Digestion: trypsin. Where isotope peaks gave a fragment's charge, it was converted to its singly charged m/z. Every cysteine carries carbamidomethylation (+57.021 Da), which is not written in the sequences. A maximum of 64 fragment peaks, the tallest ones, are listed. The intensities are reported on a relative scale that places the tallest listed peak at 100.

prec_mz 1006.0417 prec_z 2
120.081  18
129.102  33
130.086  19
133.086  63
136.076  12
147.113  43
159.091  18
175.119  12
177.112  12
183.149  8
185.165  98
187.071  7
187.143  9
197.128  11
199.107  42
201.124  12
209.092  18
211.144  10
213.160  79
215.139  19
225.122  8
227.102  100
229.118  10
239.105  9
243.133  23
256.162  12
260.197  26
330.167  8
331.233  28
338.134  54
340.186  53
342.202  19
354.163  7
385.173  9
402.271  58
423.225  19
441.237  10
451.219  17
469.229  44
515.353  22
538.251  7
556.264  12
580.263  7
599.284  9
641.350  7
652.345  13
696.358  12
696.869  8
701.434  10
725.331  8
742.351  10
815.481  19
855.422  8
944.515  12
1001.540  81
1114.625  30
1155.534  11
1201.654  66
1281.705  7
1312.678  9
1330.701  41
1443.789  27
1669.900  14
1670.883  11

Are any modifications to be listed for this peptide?
Negative.

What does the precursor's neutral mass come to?
(m/z − 1.00728) × 2 = 2010.069 Da.

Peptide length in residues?
The peptide is 18 residues long.

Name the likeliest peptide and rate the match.
LVEPELESLGENWIAALK 99%

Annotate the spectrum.
mz,ion
227.102,int. EP
185.165,a2
1001.540,y9
213.160,b2
1201.654,y11
402.271,y4
340.186,int. PEL
469.229,int. EPEL
147.113,y1
199.107,int. EP-CO
1330.701,y12
129.102,y1-H2O
1114.625,y10
331.233,y3
1443.789,y13
260.197,y2
243.133,int. EL
515.353,y5
215.139,int. EL-CO
130.086,y1-NH3
342.202,b3
815.481,y7
159.091,immonium W
209.092,int. EP-H2O
201.124,int. SL
556.264,int. PELES
944.515,y8
229.118,int. VE
701.434,y6
1312.678,y12-H2O
330.167,int. LES
225.122,int. EL-H2O
187.071,int. GE

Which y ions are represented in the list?
y1, y2, y3, y4, y5, y6, y7, y8, y9, y10, y11, y12 and y13.

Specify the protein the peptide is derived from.
HEAT repeat-containing protein 5B isoform X1 (LOC118277822, A0A9R0E0S1, Spodoptera frugiperda), residues 1469 to 1486; the same sequence is also encoded elsewhere (other genes: 2).